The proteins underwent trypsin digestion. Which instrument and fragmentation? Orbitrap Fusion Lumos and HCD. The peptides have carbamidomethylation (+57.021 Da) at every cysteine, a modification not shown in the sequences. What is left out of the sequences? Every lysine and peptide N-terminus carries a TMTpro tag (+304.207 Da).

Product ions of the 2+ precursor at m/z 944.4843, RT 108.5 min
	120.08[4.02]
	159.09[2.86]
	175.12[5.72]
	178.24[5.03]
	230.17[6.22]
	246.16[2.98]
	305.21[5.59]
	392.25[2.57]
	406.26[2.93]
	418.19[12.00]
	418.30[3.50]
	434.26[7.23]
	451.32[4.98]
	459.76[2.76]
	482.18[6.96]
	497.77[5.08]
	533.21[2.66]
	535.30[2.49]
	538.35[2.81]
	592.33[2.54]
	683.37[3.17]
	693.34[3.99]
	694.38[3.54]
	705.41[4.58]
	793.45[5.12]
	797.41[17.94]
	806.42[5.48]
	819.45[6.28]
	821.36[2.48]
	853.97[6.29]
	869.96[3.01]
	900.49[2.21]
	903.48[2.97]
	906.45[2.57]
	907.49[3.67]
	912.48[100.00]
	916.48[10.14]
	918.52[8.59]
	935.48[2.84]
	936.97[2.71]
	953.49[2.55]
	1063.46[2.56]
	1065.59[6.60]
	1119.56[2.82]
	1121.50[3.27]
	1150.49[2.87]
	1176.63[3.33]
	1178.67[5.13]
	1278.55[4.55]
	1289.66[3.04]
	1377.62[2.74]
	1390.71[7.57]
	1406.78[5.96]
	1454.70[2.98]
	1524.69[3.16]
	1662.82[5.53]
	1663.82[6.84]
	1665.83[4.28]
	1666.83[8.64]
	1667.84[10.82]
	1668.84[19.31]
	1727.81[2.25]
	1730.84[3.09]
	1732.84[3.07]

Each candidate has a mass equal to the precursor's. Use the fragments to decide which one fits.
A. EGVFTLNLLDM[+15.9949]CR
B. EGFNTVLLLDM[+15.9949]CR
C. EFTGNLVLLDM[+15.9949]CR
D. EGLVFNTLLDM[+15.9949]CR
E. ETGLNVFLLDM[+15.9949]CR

Answer: E (ETGLNVFLLDM[+15.9949]CR). Matched b and y ions: 7 for A, 7 for B, 7 for C, 7 for D and 12 for E.

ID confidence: 99%
Explained peaks: imm. F at 120.08, y(1) at 175.12, whole tag at 305.21, a(1) at 406.26, y(3)-CH4SO at 418.19, b(1) at 434.26, y(3) at 482.18, y(4)-CH4SO at 533.21, b(2) at 535.30, b(3) at 592.33, b(4) at 705.41, b(5) at 819.45, y(7)-CH4SO at 906.45, parent-CH4SO 2+ at 912.48, b(6) at 918.52, parent-H2O 2+ at 935.48, b(7) at 1065.59, y(9)-CH4SO at 1119.56, b(8) at 1178.67, y(11)-CH4SO at 1289.66, y(12)-CH4SO at 1390.71, b(10) at 1406.78, y(12) at 1454.70